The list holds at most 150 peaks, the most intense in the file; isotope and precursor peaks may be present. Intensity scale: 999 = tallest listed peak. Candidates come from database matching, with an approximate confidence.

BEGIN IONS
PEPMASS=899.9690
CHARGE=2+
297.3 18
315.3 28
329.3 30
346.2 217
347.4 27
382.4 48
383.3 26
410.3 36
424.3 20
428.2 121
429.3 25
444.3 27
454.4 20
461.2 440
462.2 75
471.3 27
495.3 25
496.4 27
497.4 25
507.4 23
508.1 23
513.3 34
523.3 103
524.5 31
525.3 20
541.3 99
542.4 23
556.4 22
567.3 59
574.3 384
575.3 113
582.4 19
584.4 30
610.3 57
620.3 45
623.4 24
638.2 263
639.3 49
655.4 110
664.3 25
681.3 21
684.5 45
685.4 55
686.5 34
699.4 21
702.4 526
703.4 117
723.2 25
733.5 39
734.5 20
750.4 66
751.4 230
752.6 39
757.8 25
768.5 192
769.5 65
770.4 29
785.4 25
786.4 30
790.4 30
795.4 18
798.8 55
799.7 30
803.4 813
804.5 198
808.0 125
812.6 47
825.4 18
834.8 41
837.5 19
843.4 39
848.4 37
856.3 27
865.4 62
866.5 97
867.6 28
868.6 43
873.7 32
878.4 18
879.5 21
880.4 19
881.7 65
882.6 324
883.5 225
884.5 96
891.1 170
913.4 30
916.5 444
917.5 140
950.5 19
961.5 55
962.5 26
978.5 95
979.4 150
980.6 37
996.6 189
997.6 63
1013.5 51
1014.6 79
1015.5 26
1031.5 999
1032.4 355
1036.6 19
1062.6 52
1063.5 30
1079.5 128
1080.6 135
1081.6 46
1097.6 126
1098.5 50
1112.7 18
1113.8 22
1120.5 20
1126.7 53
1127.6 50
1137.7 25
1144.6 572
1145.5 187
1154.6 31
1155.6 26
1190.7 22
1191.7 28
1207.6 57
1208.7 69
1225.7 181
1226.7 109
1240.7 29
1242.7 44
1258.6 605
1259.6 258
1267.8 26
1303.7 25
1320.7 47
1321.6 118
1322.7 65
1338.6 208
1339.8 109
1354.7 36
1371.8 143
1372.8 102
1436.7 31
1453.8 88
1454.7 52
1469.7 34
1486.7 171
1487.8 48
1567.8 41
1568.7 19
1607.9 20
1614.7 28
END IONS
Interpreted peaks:
346.2	y3
410.3	b5-H2O
428.2	b5
429.3	b5 M+1
461.2	y4
462.2	y4 M+1
513.3	a6
523.3	b6-H2O
524.5	b6-H2O M+1
541.3	b6
542.4	b6 M+1
556.4	y5-H2O
574.3	y5
575.3	y5 M+1
638.2	b7-NH3
639.3	b7-NH3 M+1
655.4	b7
685.4	y6-NH3
702.4	y6
703.4	y6 M+1
750.4	b8-H2O
751.4	b8-NH3
752.6	b8-NH3 M+1
768.5	b8
769.5	b8 M+1
785.4	y7-H2O
786.4	y7-NH3
803.4	y7
804.5	y7 M+1
808.0	y15++
865.4	b9-H2O
866.5	b9-NH3
867.6	b9-NH3 M+1
883.5	b9
884.5	b9 M+1
891.1	parent-H2O++
916.5	y8
917.5	y8 M+1
978.5	b10-H2O
979.4	b10-NH3
980.6	b10-NH3 M+1
996.6	b10
997.6	b10 M+1
1013.5	y9-H2O
1031.5	y9
1032.4	y9 M+1
1079.5	b11-H2O
1080.6	b11-NH3
1081.6	b11-NH3 M+1
1097.6	b11
1098.5	b11 M+1
1126.7	y10-H2O
1144.6	y10
1145.5	y10 M+1
1207.6	b12-H2O
1208.7	b12-NH3
1225.7	b12
1226.7	b12 M+1
1240.7	y11-H2O
1258.6	y11
1259.6	y11 M+1
1320.7	b13-H2O
1321.6	b13-NH3
1322.7	b13-NH3 M+1
1338.6	b13
1339.8	b13 M+1
1354.7	y12-NH3
1371.8	y12
1372.8	y12 M+1
1436.7	b14-NH3
1453.8	b14
1454.7	b14 M+1
1469.7	y13-NH3
1486.7	y13
1487.8	y13 M+1
1567.8	b15
1568.7	b15 M+1
1614.7	y15
Candidate: LAGADLNLDLTQIDNGR
How sure: 99%
Mods: none; Share of listed intensity explained: 82%; Bonds covered: 13 of 16; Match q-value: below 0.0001; Observed mass: 1797.923 Da; Order not fixed by the main ion series: L1-A2, G3-A4, G16-R17

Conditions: Organisms in this study: Bathymodiolus thermophilus and Bathymodiolus azoricus. Recorded for this sample: material: gill tissue. Cleaved with trypsin. Expect fragment mass errors of up to 0.5 m/z.